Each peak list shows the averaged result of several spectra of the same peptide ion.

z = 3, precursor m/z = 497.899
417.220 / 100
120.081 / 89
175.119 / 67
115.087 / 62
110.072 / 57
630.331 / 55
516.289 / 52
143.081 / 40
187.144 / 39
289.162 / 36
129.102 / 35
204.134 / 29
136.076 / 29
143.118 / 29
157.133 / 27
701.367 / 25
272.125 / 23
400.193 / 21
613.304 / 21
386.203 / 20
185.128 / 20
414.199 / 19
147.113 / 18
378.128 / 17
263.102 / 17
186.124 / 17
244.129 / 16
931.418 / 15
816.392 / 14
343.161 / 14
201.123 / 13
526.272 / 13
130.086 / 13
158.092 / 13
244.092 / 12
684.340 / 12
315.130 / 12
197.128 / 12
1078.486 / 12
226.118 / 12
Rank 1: AAN[+0.9840]GVFDDANVQNR
Certainty: 0.99
Bonds covered: 11 of 13; Protein: Metal-binding protein ZinT (zinT, P76344); Protein positions: 40-53; Organism: Escherichia coli; Stretches of unproven order: N3-G4
Interpreted peaks: 175.119 (y1), 289.162 (y2), 417.220 (y3), 516.289 (y4), 630.331 (y5), 701.367 (y6), 816.392 (y7), 931.418 (y8), 1078.486 (y9), 143.081 (b2), 315.130 (b4), 414.199 (b5), 158.092 (y1-NH3), 400.193 (y3-NH3), 613.304 (y5-NH3), 684.340 (y6-NH3), 115.087 (a2), 386.203 (a5), 244.092 (int. AN[+0.9840]G), 263.102 (int. FD), 272.125 (int. N[+0.9840]GV), 343.161 (int. AN[+0.9840]GV), 378.128 (int. FDD), 120.081 (immonium F)

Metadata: The analysed material came from Escherichia coli. Fragmentation | HCD.